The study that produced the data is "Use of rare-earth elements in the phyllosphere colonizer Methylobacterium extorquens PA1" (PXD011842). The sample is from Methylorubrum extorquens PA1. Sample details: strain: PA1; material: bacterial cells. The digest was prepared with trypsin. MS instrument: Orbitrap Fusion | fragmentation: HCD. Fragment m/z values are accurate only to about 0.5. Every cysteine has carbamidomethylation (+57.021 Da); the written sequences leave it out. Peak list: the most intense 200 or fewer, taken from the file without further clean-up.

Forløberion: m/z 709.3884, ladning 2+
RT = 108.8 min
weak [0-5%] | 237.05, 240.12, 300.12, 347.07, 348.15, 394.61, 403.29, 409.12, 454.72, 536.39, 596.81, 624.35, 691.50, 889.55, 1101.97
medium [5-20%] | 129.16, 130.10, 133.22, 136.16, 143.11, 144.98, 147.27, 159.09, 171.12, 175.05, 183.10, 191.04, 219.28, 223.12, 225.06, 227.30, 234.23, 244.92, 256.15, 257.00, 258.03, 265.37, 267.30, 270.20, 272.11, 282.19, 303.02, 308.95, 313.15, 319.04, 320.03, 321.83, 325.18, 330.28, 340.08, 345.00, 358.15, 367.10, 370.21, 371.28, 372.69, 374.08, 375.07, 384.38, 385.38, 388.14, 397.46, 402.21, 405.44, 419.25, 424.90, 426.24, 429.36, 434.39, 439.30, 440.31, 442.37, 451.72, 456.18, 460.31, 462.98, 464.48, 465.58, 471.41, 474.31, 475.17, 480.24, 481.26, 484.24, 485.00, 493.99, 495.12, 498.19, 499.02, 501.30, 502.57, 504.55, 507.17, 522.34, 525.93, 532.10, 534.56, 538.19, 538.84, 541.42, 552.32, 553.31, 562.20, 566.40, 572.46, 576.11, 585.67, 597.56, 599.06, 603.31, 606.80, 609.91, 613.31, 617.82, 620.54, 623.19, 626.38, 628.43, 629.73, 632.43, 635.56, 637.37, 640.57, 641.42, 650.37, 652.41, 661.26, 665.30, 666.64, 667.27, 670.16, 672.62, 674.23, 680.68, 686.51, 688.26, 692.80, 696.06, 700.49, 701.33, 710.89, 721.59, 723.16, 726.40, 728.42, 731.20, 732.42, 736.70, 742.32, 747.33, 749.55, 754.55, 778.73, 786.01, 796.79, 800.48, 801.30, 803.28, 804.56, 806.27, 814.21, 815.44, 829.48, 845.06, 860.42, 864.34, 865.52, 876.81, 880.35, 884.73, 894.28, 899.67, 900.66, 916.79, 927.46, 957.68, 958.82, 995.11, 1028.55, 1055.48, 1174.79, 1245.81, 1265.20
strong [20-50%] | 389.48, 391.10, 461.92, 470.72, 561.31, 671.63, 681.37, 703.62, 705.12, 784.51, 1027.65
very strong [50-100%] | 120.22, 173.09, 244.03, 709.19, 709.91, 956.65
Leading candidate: [Carbamyl]-EAFAGDIVALAGLK - 90%
Bond coverage: 11 of 13
Source protein: Elongation factor G (fusA, A9W4P8)
Location: 368-381
Protein's organism: Methylorubrum extorquens
Fragment ions: 147.27 y1; 388.14 y4; 501.30 y5; 572.46 y6; 784.51 y8; 899.67 y9; 956.65 y10; 1027.65 y11; 1174.79 y12; 1245.81 y13; 173.09 b1; 244.03 b2; 391.10 b3; 461.92 b4; 747.33 b7; 370.21 y4-H2O; 144.98 a1; 700.49 p-H2O(2+); 120.22 immonium F; 900.66 y9 iso1; 957.68 y10 iso1; 1028.55 y11 iso1